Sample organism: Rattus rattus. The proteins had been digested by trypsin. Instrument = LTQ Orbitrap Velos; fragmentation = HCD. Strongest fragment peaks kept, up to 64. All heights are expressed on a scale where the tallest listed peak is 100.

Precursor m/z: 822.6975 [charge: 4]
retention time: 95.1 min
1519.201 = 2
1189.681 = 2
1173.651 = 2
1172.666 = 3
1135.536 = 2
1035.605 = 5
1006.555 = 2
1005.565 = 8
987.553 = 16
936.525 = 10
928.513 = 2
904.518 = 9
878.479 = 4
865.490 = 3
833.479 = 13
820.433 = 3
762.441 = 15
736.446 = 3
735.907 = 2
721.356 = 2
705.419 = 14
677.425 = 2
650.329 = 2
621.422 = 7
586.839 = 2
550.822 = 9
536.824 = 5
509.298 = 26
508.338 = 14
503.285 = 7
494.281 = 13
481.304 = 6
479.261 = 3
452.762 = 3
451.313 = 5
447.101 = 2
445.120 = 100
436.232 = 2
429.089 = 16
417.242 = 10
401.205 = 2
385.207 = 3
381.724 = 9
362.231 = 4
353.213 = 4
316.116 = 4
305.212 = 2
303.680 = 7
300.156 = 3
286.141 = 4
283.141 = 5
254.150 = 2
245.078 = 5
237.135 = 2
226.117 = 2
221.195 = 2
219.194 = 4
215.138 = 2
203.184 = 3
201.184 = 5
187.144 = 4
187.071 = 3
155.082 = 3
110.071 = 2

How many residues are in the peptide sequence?
Its length is 27 residues.

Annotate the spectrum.
y1 451.313, y2 508.338, y3 621.422, y4 736.446, y5 865.490, y6 936.525, y7 1035.605, y8 1172.666, y8++ 586.839, y11++ 735.907, y14++ 878.479, b1 362.231, b2 509.298, b4 705.419, b5 762.441, b6 833.479, b7 904.518, b8 1005.565, b10 1189.681, b8-H2O 987.553, a2 481.304, a4 677.425, PVG internal 254.150, EVG internal 286.141, LAD internal 300.156, ADE internal 316.116, VGID internal 385.207, TLAD internal 401.205, VAQH internal 436.232, imm H 110.071, cleaved tag 305.212, b8 isotope 1006.555, y8 isotope 1173.651

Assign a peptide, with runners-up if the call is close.
(+304.21)-GFPVGAATLADEVGIDVAQHVAEDLGK(+304.21) (confident)